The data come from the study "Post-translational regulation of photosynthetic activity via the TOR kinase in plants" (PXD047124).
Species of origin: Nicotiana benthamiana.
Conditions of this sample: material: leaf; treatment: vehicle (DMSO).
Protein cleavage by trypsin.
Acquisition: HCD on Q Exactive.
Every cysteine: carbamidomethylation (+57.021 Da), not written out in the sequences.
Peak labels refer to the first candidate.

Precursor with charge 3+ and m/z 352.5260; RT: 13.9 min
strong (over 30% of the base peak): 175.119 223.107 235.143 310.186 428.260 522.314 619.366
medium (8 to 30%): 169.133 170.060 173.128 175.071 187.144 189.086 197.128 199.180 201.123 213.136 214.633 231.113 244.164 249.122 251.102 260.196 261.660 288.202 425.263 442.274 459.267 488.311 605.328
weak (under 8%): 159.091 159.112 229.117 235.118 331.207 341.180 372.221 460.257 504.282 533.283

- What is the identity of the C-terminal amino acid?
  R (arginine).

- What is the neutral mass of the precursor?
  M = (m/z − 1.00728) × 3 = 1054.556 Da.

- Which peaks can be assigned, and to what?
    619.366 y5
  310.186 y5^2
  522.314 y4
  175.119 y1
  223.107 int. SY-CO
  251.102 int. SY
  261.660 y4^2
  288.202 y2
  425.263 y3
  197.128 int. VP
  175.071 b2
  169.133 int. VP-CO
  213.136 y3^2
  235.118 int. PH

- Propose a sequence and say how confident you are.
  SSYVPPHLR
Confidence in the match: firm